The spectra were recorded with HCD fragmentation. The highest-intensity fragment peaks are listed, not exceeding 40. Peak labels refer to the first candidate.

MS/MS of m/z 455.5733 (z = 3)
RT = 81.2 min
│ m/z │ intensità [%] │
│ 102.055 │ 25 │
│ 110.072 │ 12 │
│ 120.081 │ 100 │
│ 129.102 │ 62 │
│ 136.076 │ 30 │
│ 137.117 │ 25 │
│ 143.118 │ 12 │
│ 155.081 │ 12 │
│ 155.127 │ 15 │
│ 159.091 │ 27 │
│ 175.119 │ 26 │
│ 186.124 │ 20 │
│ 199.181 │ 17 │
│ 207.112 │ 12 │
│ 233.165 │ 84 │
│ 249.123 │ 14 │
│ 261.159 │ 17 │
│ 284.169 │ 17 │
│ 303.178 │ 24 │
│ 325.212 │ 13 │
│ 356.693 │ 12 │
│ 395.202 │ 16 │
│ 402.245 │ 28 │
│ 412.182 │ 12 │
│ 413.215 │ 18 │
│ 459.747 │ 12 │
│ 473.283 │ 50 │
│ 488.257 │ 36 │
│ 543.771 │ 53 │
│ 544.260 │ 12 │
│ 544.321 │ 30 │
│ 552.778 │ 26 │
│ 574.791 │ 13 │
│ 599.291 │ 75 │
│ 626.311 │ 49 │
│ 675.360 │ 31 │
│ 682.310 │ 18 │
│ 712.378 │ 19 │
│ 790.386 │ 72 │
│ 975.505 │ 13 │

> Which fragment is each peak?
- 175.119: y1
- 303.178: y2
- 402.245: y3
- 473.283: y4
- 544.321: y5
- 675.360: y6
- 790.386: y7
- 459.747: y8++
- 975.505: y9
- 488.257: y9++
- 552.778: y10++
- 626.311: y11++
- 261.159: b2
- 543.771: y10-H2O++
- 544.260: y10-NH3++
- 233.165: a2
- 186.124: GK internal
- 102.055: immonium E
- 120.081: immonium F

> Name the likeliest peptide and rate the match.
LFEGKDMAAVQR
Probability correct: 99%
Also possible: none in contention